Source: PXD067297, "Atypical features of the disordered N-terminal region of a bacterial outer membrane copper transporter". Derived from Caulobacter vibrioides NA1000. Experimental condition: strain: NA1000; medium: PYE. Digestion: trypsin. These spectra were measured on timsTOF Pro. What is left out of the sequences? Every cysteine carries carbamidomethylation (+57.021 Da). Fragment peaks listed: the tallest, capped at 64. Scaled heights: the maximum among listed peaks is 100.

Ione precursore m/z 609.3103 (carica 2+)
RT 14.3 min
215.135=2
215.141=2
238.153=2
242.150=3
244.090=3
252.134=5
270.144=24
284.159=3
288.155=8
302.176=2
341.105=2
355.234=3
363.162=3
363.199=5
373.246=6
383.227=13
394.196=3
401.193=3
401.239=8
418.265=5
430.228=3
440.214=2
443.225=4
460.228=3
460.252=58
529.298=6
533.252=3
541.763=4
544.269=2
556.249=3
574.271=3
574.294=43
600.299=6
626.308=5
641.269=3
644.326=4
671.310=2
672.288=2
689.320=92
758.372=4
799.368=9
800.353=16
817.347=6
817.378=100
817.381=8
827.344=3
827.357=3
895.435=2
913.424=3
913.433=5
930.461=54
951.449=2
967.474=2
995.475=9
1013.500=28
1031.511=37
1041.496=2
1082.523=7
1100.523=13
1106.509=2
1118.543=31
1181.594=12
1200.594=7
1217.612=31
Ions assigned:
int(TL) 215.141
int(LQ) 242.150
b3-H2O 270.144
b3 288.155
y3 363.199
a4 373.246
b4-H2O 383.227
b4 401.239
int(STLQ) 430.228
y4-NH3 443.225
y4 460.252
b5 529.298
y5 574.294
precursor-H2O++ 600.299
b6-H2O 626.308
b6 644.326
y6-H2O 671.310
y6 689.320
b7 758.372
y7-H2O 799.368
y7-NH3 800.353
y7 817.381
y8-NH3 913.433
y8 930.461
y9-H2O 1013.500
y9 1031.511
y10-H2O 1100.523
y10 1118.543
precursor 1217.612
Hits:
  VSTLQDNPSTR [near certain]
Monoisotopic mass: 1216.6048 Da
Bond coverage: 8 of 10
Protein: Large ribosomal subunit protein uL30 (rpmD, B8H4F2)
Observed mass: 1216.606 Da
Order taken from the database: S9-R11